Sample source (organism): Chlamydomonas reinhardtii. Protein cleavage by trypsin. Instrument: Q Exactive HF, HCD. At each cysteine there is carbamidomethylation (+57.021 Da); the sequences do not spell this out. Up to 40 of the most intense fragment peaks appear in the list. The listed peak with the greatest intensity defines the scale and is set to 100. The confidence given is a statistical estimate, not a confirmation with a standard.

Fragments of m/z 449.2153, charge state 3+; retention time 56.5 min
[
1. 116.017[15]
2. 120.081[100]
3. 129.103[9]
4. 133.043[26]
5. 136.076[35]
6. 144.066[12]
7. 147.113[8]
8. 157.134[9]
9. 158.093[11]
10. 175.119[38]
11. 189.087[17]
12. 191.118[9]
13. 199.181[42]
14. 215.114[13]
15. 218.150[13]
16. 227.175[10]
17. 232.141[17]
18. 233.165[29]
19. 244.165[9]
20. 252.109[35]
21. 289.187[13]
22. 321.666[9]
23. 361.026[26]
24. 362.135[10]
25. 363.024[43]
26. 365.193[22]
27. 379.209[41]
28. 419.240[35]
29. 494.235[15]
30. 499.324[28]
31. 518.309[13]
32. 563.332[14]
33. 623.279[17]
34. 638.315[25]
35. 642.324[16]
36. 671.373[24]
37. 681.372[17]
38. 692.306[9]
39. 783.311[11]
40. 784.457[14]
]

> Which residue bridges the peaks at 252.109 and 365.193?
Difference 113.084, in line with leucine or isoleucine (L/I) (residue mass 113.084).

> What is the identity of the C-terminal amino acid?
Residue: arginine (R).

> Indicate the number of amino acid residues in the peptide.
The peptide has 11 residues.

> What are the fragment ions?
175.119 -> y1 +R | 232.141 -> y2 +G | 379.209 -> y3 +F | 563.332 -> y5 +LA | 252.109 -> b2 +NH | 365.193 -> b3 +L | 494.235 -> b4 +E | 623.279 -> b5 +E | 783.311 -> b6 +C | 158.093 -> y1-NH3 | 215.114 -> y2-NH3 | 120.081 -> immonium F | 133.043 -> immonium C(cam)

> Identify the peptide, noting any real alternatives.
NHLEECLAFGR - 99%

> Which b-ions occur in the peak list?
b2, b3, b4, b5 and b6.

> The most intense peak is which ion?
For m/z 120.081, the assignment is immonium F: the immonium ion of phenylalanine.

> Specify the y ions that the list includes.
y1, y2, y3 and y5.

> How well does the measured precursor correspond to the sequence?
The computed m/z is 449.2154; the error is therefore -0.3 ppm.